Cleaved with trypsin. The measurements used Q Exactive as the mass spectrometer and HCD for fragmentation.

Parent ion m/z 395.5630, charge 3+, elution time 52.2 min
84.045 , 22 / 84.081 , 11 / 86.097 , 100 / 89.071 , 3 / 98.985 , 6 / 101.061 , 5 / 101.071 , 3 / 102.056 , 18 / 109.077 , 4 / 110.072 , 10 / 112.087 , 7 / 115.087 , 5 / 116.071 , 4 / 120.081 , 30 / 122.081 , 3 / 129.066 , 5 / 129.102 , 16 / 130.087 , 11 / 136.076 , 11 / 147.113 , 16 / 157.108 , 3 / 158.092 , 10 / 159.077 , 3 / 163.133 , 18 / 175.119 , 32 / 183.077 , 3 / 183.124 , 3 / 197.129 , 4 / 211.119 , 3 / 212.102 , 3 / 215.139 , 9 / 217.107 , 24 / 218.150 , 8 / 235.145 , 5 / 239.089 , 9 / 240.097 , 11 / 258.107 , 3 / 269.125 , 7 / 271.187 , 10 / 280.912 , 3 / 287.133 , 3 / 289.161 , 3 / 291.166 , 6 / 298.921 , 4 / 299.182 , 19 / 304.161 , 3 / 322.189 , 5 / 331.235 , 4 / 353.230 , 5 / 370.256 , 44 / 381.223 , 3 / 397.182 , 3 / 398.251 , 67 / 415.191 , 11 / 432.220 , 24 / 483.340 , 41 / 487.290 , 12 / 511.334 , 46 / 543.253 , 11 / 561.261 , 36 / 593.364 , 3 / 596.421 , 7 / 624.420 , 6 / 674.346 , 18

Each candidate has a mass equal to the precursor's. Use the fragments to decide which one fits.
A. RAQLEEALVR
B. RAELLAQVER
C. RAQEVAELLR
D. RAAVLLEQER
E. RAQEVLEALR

Choose D, RAAVLLEQER.

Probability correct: 99%
Peaks accounted for:
mz,ion
84.045,imm(E-H2O)
86.097,imm(L/I)
101.071,imm(Q)
102.056,imm(E)
112.087,imm(R-NH3)
157.108,y1-H2O+
158.092,y1-NH3+
175.119,y1+
211.119,b2-NH3+
240.097,int. EQ-H2O
258.107,int. EQ
271.187,a3+
287.133,y2-NH3+
299.182,b3+
304.161,y2+
370.256,a4+
381.223,b4-NH3+
398.251,b4+
415.191,y3-NH3+
432.220,y3+
483.340,a5+
511.334,b5+
543.253,y4-H2O+
561.261,y4+
596.421,a6+
624.420,b6+
674.346,y5+